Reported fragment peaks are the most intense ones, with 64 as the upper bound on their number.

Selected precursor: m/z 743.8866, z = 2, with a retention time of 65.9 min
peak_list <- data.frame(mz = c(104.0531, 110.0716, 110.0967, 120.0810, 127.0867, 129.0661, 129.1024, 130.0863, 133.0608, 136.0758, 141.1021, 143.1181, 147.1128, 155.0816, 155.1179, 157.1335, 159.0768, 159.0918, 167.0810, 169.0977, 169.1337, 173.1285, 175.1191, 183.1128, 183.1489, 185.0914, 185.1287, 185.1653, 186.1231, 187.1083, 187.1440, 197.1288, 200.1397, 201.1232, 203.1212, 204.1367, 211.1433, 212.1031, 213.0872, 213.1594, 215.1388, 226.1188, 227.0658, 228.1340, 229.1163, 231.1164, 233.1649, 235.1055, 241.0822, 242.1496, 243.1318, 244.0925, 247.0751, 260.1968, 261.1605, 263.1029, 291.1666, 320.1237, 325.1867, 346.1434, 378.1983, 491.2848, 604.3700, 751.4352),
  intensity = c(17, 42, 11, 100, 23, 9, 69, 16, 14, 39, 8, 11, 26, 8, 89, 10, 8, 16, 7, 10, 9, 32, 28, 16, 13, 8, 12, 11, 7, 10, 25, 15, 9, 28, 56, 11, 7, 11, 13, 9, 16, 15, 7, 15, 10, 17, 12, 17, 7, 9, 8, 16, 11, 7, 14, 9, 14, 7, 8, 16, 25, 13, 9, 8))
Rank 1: VMDFGSVFLLSSGK (prob. 99%)
PTMs: none
Elemental formula: C68H107N15O20S
Explained intensity: 36%
Cleavages seen: 9 of 13
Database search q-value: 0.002
Observed mass: 1485.759 Da
Peaks accounted for:
- y1, 147.1128
- y2, 204.1367
- y3, 291.1666
- y4, 378.1983
- y5, 491.2848
- y6, 604.3700
- y7, 751.4352
- b2, 231.1164
- b3, 346.1434
- y1-18, 129.1024
- y1-17, 130.0863
- y2-18, 186.1231
- y2-17, 187.1083
- a2, 203.1212
- internal DFG, 320.1237
- Imm-M, 104.0531
- Imm-F, 120.0810

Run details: Cleaved with trypsin. The data were collected using HCD fragmentation.